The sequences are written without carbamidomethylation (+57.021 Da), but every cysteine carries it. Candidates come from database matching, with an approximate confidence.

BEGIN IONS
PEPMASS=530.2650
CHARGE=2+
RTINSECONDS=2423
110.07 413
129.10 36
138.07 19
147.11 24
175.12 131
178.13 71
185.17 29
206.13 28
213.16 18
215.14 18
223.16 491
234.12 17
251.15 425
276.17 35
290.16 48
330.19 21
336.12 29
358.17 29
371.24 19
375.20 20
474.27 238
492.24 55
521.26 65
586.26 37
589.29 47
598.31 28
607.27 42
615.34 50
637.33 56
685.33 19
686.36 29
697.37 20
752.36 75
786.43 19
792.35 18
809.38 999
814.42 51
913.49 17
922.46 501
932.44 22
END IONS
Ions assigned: y1 +R at 175.12 | y3 +AE at 375.20 | y4 +V at 474.27 | y5 +D at 589.29 | y6 +Y at 752.36 | y7 +G at 809.38 | y8 +L at 922.46 | b2 +HL at 251.15 | b5 +GYD at 586.26 | b6 +V at 685.33 | y3-NH3 at 358.17 | y7-NH3 at 792.35 | b3-H2O at 290.16 | a2 at 223.16 | parent-H2O(2+) at 521.26 | internal GYD at 336.12 | immonium H at 110.07
Top hit: HLGYDVAER, probability 0.99
Mods: none; Molecular formula: C46H70N14O15; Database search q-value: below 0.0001; Protein: Possible dehydrogenase/reductase (Rv0331, O07255); Location: 322-330; Neutral mass: 1058.515 Da; Stretches of unproven order: A7-E8

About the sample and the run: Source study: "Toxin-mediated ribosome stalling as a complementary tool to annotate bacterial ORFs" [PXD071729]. Source species: Mycobacterium tuberculosis H37Rv. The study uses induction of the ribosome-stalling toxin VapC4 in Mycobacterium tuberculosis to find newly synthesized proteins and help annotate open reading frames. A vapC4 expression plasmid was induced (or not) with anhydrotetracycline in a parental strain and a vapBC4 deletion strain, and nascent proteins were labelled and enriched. Enzyme: trypsin. What were the spectra measured on? Orbitrap Eclipse.